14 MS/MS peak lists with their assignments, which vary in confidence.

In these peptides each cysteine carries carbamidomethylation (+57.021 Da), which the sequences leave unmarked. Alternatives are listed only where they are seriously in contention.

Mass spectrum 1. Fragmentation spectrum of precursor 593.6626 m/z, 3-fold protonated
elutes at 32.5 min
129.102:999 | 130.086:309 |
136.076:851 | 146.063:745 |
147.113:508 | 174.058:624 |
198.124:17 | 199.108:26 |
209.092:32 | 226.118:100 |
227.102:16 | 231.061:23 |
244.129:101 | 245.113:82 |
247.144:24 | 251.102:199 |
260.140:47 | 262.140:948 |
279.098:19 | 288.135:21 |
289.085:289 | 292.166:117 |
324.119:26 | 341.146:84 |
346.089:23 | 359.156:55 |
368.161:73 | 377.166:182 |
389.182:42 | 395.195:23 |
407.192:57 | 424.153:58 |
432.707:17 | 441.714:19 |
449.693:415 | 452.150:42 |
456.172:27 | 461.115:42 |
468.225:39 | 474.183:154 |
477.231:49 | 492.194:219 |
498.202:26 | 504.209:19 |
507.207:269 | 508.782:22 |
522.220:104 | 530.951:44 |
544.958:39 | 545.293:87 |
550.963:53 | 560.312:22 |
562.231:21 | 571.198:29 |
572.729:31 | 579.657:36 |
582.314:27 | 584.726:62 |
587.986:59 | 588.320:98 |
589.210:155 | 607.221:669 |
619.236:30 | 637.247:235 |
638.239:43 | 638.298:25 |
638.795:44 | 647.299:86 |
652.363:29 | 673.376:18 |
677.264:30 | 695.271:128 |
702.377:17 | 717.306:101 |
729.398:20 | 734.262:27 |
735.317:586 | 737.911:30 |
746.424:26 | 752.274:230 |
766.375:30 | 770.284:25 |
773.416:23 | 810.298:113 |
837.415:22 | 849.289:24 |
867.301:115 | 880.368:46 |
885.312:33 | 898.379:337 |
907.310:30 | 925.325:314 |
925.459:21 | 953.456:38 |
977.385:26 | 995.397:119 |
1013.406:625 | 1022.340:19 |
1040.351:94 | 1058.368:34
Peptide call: not identified

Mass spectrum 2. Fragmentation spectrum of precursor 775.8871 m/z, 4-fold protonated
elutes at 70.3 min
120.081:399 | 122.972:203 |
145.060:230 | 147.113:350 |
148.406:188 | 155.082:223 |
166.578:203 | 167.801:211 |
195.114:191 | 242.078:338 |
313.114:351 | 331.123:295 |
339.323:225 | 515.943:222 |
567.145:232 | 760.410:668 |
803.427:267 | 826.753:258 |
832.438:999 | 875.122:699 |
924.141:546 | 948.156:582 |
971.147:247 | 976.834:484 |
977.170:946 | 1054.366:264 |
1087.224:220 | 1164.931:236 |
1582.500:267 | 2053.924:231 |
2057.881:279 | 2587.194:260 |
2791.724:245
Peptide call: unassigned

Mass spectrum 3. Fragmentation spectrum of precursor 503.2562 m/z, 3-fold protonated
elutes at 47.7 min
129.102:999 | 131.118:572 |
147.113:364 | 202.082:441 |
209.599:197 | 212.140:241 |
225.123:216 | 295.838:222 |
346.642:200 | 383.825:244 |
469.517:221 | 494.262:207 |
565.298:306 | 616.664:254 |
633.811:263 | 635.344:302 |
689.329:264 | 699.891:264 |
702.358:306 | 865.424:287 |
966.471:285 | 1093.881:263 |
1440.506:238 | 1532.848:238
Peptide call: LQSNVTYHAAFEK (99%)
Mass error: +0.1 ppm
Bonds covered: 7 of 12
Protein's organism: Trichoplusia ni
Peaks accounted for:
147.113  y1
494.262  y4
565.298  y5
702.358  y6
865.424  y7
966.471  y8
633.811  y11++
129.102  y1-H2O
689.329  y12-NH3++
225.123  b2-NH3

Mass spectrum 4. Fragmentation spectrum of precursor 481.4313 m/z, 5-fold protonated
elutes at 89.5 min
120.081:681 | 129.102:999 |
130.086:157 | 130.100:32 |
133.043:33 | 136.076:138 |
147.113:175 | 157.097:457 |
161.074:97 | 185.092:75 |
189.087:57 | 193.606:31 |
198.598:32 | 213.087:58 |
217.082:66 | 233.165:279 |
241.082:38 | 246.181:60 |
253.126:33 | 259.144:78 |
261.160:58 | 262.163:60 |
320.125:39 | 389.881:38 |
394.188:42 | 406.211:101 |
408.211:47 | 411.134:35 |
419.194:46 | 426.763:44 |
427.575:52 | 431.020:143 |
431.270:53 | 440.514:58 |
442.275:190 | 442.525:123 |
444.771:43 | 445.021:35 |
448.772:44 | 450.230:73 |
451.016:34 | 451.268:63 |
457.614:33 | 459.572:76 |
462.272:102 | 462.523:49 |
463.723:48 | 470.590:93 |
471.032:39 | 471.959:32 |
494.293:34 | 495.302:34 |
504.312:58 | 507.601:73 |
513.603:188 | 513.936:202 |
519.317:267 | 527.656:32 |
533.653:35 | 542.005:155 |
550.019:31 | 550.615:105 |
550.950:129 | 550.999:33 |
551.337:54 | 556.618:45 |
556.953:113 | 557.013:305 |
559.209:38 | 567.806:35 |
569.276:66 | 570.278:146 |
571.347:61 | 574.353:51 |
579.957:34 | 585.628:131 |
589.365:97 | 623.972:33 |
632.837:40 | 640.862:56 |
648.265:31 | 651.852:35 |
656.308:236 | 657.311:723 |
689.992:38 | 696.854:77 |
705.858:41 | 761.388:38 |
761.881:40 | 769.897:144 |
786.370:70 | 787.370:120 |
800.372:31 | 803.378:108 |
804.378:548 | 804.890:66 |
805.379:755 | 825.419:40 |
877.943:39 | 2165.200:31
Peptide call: no peptide assigned

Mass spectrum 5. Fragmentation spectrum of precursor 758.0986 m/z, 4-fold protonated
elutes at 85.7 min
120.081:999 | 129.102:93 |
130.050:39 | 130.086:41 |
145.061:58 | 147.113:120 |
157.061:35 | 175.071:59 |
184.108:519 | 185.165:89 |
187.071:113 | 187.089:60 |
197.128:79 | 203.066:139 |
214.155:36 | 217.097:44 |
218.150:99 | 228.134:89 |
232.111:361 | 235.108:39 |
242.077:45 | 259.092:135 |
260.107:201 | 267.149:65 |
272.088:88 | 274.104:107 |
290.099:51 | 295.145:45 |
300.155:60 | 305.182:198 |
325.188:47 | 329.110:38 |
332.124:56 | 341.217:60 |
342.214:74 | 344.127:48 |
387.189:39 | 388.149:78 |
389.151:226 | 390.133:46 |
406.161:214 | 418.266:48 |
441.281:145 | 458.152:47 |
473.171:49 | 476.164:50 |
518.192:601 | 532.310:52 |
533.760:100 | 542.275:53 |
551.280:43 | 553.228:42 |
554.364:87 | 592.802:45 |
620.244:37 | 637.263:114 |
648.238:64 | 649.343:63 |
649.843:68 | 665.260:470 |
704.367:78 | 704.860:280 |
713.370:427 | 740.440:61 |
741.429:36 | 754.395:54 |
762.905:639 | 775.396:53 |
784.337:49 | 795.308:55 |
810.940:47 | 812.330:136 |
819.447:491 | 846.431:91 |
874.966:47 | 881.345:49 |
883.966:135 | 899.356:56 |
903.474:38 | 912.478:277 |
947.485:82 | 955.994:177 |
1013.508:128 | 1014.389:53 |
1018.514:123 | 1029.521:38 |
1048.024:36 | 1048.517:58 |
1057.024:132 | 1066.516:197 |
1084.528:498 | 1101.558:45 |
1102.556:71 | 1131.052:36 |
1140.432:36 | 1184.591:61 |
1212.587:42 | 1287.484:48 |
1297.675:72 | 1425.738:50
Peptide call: no peptide assigned

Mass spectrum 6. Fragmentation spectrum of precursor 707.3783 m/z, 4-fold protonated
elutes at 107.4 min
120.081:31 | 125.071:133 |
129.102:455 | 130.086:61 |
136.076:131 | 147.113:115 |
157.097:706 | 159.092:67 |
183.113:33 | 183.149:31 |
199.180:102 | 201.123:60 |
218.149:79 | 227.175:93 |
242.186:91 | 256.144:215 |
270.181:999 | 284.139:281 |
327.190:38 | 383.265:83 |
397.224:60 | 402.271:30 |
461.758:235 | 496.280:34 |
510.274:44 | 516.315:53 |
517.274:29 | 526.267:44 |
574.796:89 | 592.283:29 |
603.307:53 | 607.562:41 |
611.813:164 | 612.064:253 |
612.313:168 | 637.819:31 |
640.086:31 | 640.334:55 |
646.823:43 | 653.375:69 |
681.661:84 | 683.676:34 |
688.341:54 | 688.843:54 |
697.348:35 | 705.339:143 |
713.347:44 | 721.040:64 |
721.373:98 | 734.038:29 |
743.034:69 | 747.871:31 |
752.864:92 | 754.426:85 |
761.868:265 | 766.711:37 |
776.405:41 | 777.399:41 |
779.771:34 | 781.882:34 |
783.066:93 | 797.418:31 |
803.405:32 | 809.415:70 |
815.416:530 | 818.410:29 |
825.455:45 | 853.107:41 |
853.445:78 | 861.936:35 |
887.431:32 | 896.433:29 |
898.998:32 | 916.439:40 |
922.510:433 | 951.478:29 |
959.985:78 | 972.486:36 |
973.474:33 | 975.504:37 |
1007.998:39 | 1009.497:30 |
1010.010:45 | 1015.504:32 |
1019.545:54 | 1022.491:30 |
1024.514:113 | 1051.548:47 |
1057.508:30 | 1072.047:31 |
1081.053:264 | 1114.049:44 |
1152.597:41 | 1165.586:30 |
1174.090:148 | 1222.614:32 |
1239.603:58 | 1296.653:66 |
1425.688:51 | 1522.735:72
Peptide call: no reliable match

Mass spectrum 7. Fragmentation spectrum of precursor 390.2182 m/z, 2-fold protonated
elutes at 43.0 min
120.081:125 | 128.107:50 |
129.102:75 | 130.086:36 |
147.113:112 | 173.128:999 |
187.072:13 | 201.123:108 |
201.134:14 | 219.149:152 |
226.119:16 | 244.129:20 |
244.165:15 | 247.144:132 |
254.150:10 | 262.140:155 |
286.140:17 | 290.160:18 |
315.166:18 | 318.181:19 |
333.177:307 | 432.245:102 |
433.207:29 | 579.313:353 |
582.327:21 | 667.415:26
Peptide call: SIFVADK (90%)
Mass error: -0.8 ppm
Bonds covered: 5 of 6
Protein's organism: Trichoplusia ni
Peaks accounted for:
147.113  y1
262.140  y2
333.177  y3
432.245  y4
579.313  y5
290.160  y5++
201.123  b2
129.102  y1-H2O
130.086  y1-NH3
244.129  y2-H2O
315.166  y3-H2O
173.128  a2
187.072  int AD
219.149  int FV-CO
247.144  int FV
286.140  int VAD
318.181  int FVA
433.207  int FVAD
120.081  imm(F)

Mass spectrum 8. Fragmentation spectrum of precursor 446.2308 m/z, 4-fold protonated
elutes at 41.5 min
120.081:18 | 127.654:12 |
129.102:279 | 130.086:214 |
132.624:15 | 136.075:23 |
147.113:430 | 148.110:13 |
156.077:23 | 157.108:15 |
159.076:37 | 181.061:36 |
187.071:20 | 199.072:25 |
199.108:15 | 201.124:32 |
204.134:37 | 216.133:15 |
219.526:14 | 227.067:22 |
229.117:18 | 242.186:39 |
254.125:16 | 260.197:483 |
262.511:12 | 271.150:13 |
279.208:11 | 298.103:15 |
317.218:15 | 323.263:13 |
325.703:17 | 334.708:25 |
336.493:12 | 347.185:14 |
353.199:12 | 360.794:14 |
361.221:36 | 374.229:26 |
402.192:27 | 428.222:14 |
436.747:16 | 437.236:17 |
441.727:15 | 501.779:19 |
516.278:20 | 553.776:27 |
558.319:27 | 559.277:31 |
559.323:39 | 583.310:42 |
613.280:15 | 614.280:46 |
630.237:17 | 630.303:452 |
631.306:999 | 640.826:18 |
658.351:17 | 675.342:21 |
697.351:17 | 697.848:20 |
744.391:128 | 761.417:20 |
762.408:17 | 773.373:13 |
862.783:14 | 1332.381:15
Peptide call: unidentified

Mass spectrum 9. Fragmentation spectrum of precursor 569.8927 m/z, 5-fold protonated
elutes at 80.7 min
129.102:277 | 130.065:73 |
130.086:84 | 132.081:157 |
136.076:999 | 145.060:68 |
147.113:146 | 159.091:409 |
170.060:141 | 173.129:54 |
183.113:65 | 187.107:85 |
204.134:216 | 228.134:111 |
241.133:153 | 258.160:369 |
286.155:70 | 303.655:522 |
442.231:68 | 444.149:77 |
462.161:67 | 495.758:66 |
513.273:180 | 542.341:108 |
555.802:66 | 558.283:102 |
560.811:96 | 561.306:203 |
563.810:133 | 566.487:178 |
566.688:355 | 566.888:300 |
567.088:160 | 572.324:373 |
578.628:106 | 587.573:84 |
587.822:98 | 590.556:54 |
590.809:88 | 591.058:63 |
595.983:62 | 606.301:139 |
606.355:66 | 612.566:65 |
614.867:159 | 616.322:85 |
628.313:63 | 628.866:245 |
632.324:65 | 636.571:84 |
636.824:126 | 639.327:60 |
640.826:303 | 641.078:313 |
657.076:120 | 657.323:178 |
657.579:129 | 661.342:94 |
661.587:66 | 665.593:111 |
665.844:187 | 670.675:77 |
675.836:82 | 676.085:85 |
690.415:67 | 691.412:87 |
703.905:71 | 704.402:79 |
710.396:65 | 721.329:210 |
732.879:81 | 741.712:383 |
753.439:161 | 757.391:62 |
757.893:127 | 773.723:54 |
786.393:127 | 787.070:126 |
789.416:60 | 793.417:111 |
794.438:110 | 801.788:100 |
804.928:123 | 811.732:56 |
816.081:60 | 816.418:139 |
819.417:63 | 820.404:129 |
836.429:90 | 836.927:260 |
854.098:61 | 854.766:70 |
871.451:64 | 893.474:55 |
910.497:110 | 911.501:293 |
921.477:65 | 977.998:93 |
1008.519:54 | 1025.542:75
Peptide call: WVNSHLVRVGCRIGDLYVDMRDGK (98%)
Mass error: -0.2 ppm
Bonds covered: 13 of 23
Protein's organism: Trichoplusia ni
Peaks accounted for:
147.113  y1
204.134  y2
159.091  y4+++
606.301  y5
303.655  y5++
721.329  y6
820.404  y7
513.273  y13+++
670.675  y17+++
787.070  y20+++
816.081  y21+++
854.098  y22+++
286.155  b2
836.429  b7
732.879  b12++
789.416  b13++
129.102  y1-H2O
130.086  y1-NH3
187.107  y2-NH3
819.417  b7-NH3
258.160  a2
566.487  prec-NH3^5
136.076  imm(Y)
566.688  prec-NH3^5 M+1
566.888  prec-NH3^5 M+2
567.088  prec-NH3^5 M+3
816.418  y21+++ M+1

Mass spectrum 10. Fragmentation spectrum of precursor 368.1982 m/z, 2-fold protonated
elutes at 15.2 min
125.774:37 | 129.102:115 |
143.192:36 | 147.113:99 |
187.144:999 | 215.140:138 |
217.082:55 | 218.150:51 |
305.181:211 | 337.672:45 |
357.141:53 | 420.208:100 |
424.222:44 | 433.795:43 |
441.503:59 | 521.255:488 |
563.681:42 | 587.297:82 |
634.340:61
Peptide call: TLTDSAK (98%)
Mass error: +1.1 ppm
Bonds covered: 6 of 6
Protein's organism: Trichoplusia ni
Peaks accounted for:
147.113  y1
218.150  y2
305.181  y3
420.208  y4
521.255  y5
634.340  y6
215.140  b2
129.102  y1-H2O
187.144  a2
217.082  int TD

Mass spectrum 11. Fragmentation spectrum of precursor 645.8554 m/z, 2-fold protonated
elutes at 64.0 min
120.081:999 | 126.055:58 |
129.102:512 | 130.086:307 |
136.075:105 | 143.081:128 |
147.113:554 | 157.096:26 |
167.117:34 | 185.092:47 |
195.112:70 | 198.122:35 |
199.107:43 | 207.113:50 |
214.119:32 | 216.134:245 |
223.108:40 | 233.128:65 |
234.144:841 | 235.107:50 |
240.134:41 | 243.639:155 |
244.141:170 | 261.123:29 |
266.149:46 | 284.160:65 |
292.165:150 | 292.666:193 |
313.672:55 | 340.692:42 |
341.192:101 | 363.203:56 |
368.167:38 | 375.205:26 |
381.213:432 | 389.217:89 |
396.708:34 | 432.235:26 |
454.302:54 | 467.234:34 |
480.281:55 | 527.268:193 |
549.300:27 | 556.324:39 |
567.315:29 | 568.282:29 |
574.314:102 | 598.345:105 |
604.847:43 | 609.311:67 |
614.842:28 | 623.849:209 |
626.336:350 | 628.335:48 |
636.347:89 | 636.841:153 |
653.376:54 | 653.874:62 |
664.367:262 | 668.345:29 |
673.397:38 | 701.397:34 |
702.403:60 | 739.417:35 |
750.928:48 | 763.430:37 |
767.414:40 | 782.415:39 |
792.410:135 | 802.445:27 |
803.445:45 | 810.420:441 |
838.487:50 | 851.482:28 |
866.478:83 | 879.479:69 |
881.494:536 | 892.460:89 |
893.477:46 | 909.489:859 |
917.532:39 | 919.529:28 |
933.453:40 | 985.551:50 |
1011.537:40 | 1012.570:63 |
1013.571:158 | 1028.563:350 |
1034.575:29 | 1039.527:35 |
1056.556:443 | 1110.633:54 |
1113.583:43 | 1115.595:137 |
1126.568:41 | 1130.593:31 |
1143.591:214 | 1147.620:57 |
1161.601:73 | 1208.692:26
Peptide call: unidentified

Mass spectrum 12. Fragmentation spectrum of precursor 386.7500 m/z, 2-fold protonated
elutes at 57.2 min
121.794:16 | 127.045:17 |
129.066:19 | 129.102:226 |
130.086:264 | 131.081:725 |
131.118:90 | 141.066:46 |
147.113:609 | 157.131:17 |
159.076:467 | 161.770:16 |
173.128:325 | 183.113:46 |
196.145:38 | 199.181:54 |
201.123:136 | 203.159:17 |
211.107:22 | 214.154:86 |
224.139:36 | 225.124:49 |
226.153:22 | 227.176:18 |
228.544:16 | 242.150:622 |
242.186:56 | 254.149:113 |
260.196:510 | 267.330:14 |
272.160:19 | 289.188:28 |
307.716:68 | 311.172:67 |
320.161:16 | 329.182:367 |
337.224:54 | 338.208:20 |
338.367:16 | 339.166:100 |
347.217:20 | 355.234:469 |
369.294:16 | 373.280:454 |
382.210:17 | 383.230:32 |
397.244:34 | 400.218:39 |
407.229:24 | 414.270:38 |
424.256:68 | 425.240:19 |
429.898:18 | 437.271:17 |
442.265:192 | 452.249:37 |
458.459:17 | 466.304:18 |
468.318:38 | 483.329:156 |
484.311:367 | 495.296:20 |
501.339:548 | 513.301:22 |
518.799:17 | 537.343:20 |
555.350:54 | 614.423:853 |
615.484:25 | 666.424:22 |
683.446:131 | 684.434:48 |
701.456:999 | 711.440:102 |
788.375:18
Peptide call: ASLQLLK (90%)
Mass error: +0.0 ppm
Bonds covered: 6 of 6
Protein's organism: Trichoplusia ni
Peaks accounted for:
147.113  y1
260.196  y2
373.280  y3
501.339  y4
614.423  y5
307.716  y5++
701.456  y6
159.076  b2
272.160  b3
400.218  b4
513.301  b5
129.102  y1-H2O
130.086  y1-NH3
242.186  y2-H2O
483.329  y4-H2O
484.311  y4-NH3
683.446  y6-H2O
684.434  y6-NH3
141.066  b2-H2O
254.149  b3-H2O
382.210  b4-H2O
495.296  b5-H2O
131.081  a2
173.128  int SL-CO
183.113  int SL-H2O
199.181  int LL-CO
201.123  int SL
214.154  int LQ-CO
227.176  int LL
242.150  int LQ
311.172  int SLQ-H2O
329.182  int SLQ
355.234  int LQL
442.265  int SLQL
468.318  int LQLL

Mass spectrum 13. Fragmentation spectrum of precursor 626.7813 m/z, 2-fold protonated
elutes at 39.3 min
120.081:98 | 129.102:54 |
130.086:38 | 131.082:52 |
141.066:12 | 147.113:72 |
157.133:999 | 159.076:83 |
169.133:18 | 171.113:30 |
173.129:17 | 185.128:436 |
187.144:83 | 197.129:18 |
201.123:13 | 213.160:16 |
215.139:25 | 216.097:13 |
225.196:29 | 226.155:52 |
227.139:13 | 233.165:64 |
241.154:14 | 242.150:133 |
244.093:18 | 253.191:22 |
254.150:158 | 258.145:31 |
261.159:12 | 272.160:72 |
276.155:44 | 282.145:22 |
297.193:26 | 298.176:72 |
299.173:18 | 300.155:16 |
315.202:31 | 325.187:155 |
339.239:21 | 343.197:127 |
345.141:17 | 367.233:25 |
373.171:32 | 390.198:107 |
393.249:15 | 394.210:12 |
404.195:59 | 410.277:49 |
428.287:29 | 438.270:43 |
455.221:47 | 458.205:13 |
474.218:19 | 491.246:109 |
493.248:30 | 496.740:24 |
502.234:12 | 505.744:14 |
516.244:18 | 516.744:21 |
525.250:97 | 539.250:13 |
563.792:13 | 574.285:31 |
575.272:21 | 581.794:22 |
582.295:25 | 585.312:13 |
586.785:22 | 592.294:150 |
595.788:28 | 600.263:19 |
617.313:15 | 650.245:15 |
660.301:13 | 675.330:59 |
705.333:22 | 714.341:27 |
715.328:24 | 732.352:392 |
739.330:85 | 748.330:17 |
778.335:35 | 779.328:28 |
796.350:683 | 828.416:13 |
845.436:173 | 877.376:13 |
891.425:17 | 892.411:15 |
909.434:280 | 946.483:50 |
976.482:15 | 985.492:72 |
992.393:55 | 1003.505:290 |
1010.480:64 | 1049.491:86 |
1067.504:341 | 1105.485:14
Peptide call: FLDESEQPCK (75%) / anything else (25%)
Peaks accounted for:
147.113  y1
404.195  y3
748.330  y6
877.376  y7
992.393  y8
1105.485  y9
261.159  b2
129.102  y1-H2O
130.086  y1-NH3
233.165  a2
120.081  imm(F)

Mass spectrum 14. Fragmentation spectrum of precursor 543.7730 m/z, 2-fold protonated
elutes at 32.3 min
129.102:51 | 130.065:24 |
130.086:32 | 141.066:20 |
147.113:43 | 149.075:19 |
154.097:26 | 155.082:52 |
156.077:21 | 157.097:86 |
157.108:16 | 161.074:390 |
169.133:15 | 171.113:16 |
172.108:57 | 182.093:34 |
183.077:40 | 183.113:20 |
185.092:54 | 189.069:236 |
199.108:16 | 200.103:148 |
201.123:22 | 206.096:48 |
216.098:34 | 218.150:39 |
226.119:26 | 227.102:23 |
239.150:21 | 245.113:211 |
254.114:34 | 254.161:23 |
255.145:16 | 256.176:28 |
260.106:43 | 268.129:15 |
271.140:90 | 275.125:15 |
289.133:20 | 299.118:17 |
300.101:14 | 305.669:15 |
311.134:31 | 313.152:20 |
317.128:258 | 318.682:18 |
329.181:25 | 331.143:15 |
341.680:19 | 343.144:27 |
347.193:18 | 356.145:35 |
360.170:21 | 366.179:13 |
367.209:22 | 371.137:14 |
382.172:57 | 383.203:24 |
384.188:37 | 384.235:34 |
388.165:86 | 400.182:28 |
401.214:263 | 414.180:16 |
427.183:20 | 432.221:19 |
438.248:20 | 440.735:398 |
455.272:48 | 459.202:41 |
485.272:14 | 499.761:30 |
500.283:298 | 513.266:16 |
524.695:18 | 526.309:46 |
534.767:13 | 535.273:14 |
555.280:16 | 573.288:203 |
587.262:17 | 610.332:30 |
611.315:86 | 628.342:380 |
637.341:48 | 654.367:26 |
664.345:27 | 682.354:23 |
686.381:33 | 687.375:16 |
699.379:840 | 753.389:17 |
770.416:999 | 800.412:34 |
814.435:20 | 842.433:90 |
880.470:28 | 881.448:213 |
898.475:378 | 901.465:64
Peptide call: unidentified

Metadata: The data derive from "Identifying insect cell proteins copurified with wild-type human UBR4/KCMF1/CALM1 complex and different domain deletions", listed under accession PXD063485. The sample comes from Trichoplusia ni. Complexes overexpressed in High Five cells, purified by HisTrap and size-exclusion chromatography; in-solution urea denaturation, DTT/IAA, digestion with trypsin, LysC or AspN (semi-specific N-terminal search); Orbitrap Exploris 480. Conditions of this sample: strain: High Five cells; material: purified recombinant human UBR4/KCMF1/CALM1 complex with copurified insect proteins; extract: HisTrap affinity and size-exclusion purification. The enzyme used for digestion was trypsin. How were the spectra acquired? On Orbitrap Exploris 480, using HCD.